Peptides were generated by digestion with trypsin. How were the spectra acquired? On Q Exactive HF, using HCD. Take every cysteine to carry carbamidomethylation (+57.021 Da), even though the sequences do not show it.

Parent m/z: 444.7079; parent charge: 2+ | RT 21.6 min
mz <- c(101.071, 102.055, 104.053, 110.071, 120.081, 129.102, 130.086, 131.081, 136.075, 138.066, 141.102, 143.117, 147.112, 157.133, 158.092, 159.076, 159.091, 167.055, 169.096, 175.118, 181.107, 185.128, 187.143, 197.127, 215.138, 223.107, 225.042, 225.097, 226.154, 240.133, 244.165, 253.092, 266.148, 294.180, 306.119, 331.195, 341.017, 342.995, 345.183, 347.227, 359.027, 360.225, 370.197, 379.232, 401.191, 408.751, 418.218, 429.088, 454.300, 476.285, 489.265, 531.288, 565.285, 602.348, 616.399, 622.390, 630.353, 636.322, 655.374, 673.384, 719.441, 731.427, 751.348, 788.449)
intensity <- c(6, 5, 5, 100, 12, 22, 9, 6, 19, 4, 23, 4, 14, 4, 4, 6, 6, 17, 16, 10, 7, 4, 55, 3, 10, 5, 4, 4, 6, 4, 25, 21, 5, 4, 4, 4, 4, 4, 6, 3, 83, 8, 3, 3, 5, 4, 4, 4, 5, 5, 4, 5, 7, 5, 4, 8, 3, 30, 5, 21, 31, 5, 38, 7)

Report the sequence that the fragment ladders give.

A precursor at m/z 444.7079 with charge 2+ means a neutral mass of 887.401 Da.

y ions: C-terminus first, starting mass water plus a proton (19.018):
y1 175.118: +156.100 = R
y3 418.218: +243.100 = a gap that fits D + Q, or E + N, or G + W (order open)
y4 565.285: +147.067 = F
y5 636.322: +71.037 = A
y6 751.348: +115.026 = D
Delta mass, final y ion to intact peptide (MH+): 137.06 = H

These singly charged ions give only part of the sequence: HDAF<gap 243.100>R.

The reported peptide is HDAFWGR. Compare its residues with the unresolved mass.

- WG: calculated 243.101, observed 243.100
The peptide's calculated mass is 887.404 Da.

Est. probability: 98%
Annotated peaks: [(175.118, "y1"), (418.218, "y3"), (565.285, "y4"), (636.322, "y5"), (751.348, "y6"), (253.092, "b2"), (158.092, "y1-NH3"), (401.191, "y3-NH3"), (306.119, "b3-H2O"), (225.097, "a2"), (110.071, "immonium H"), (120.081, "immonium F"), (159.091, "immonium W")]